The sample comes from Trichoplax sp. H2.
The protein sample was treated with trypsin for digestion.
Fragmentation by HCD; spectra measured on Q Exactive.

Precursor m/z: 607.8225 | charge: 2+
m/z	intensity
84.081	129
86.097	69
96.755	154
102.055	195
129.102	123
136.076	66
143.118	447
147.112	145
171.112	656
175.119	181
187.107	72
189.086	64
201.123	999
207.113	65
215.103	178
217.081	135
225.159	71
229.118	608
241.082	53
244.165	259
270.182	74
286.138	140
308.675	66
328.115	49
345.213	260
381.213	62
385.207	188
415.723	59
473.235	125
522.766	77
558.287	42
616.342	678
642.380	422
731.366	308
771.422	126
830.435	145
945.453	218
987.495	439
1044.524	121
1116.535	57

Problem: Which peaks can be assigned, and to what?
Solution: {"y_1 +R": 175.12, "y_5": 616.34, "y_5²⁺": 308.68, "y_6 +D": 731.37, "y_7 +V": 830.44, "y_7²⁺": 415.72, "y_8 +D": 945.45, "y_8²⁺": 473.24, "y_9 +V": 1044.52, "y_9²⁺": 522.77, "y_10²⁺ +A": 558.29, "b_2 +VA": 171.11, "b_3 +V": 270.18, "b_4 +D": 385.21, "a_2": 143.12, "internal VD-CO": 187.11, "internal ES-CO": 189.09, "internal VD": 215.10, "internal ES": 217.08, "internal AVD": 286.14, "K-NH3 immonium": 84.08, "E immonium": 102.06}

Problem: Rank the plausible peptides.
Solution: VAVDVDPESKR, 99%
Likely interfering peptide: VESEEPTVTPK/2 at m/z 608.31, with y_1 147.11, b_2 229.12, y_2 244.17, y_3 345.21, y_6 642.38, y_7 771.42, y_9 987.50, y_10 1116.54